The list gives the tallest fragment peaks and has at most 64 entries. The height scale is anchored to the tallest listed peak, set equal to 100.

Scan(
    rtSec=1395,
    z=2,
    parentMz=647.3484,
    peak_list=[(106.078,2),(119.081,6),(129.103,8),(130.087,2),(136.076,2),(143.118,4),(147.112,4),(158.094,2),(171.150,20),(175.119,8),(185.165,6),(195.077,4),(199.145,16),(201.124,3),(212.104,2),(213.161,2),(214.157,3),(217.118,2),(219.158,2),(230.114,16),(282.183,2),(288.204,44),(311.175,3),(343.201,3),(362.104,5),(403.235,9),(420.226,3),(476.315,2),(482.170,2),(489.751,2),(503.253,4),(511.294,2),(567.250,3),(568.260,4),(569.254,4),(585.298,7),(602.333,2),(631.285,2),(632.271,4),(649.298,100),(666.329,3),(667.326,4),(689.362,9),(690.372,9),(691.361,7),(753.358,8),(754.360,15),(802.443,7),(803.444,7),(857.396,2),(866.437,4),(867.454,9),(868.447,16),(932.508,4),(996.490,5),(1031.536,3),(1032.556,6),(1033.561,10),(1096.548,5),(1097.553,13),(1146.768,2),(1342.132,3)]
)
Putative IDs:
  VVTQLSVM(ox)SASR, probability 0.99
Explained intensity: 41% | Bond coverage: 8 of 11 | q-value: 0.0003 | Protein's organism: Saccharomyces cerevisiae | Neutral mass: 1292.682 Da | Order not shown by the fragments: T3-Q4, S9-A10
Ions assigned:
y1 +R 175.12
y4 +SAS 420.23
y5 +M(ox) 567.25
y6 +V 666.33
y7 +S 753.36
y8 +L 866.44
b2 +VV 199.15
b10 1032.56
y1-NH3 158.09
y6-NH3 649.30
y7-CH4SO 689.36
y8-CH4SO 802.44
b3-H2O 282.18
a2 171.15
int. TQL 343.20

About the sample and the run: organism=Saccharomyces cerevisiae. Experimental condition: material: mitochondria; genotype: wild type; method: Orbitrap Exploris 480, DDA positive mode. Peptides were produced with trypsin as the protease. Tandem mass spectra were obtained by HCD.